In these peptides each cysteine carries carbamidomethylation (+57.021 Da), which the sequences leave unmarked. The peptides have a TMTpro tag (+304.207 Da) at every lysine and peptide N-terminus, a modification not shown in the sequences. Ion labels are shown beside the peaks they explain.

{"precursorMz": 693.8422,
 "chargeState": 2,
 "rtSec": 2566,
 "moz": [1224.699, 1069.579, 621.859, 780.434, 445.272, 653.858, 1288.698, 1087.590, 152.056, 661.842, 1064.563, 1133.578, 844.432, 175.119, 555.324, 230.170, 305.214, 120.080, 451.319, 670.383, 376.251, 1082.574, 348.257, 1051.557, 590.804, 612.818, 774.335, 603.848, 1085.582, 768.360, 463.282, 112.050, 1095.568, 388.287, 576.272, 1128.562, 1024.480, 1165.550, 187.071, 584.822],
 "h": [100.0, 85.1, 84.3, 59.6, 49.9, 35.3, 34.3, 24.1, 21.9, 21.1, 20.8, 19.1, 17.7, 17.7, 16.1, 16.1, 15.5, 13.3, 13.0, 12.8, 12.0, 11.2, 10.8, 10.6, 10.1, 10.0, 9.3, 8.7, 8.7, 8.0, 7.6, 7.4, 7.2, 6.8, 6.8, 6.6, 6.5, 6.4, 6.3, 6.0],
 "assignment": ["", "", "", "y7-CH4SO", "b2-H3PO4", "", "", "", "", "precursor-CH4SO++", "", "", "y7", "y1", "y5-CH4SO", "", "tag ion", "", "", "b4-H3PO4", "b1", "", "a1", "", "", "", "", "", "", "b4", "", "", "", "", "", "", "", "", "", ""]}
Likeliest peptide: AS(+79.97)PQPM(+15.99)ISR [99%]
Mods: phosphorylation on S2 and oxidation on M6
Theoretical neutral mass: 1385.6699 Da
Cleavages seen: 4 of 8
Source protein: SLAIN motif-containing protein 2 (Slain2, Q8CI08)
Observed mass: 1385.670 Da
Order not fixed by the main ion series: P3-Q4, P5-S8

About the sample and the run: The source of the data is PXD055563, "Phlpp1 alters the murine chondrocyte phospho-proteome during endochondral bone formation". The material is from Mus musculus. The sample: material: chondrocytes; extract: phosphopeptide enriched (Fe-NTA); fraction: 03. Protease for the digest: trypsin. Instrument | Orbitrap Fusion Lumos.